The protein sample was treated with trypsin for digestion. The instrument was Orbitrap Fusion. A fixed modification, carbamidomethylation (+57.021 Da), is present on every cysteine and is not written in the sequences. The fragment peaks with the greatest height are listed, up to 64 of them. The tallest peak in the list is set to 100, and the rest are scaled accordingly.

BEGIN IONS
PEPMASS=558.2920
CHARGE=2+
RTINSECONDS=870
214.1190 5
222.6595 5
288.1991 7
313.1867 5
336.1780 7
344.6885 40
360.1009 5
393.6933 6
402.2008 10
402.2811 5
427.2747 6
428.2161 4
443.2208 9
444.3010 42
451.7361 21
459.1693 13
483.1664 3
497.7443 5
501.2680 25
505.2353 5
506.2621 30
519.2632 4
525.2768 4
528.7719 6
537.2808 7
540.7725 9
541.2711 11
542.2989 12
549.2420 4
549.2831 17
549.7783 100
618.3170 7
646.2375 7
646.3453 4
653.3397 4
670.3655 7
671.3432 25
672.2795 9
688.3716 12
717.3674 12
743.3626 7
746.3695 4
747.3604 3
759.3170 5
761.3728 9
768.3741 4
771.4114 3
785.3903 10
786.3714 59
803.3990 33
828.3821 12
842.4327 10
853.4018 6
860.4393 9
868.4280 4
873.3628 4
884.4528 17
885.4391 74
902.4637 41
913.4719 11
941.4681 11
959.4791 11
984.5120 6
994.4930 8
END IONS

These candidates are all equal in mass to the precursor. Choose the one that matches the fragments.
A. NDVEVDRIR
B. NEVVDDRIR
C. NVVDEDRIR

Candidate C.

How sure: 0.99
Fragment matches: b2 at 214.1190; y2 at 288.1991; b3 at 313.1867; y5-NH3++ at 336.1780; y5++ at 344.6885; int DED at 360.1009; y6-NH3++ at 393.6933; y6++ at 402.2008; y3-NH3 at 427.2747; b4 at 428.2161; y7-NH3++ at 443.2208; y3 at 444.3010; y7++ at 451.7361; int VDED at 459.1693; y8++ at 501.2680; y4-NH3 at 542.2989; precursor-H2O++ at 549.2831; precursor-NH3++ at 549.7783; y5-H2O at 670.3655; y5-NH3 at 671.3432; b6 at 672.2795; y5 at 688.3716; y6-H2O at 785.3903; y6-NH3 at 786.3714; y6 at 803.3990; b7 at 828.3821; y7-H2O at 884.4528; y7-NH3 at 885.4391; y7 at 902.4637; a8 at 913.4719; b8 at 941.4681; y8-NH3 at 984.5120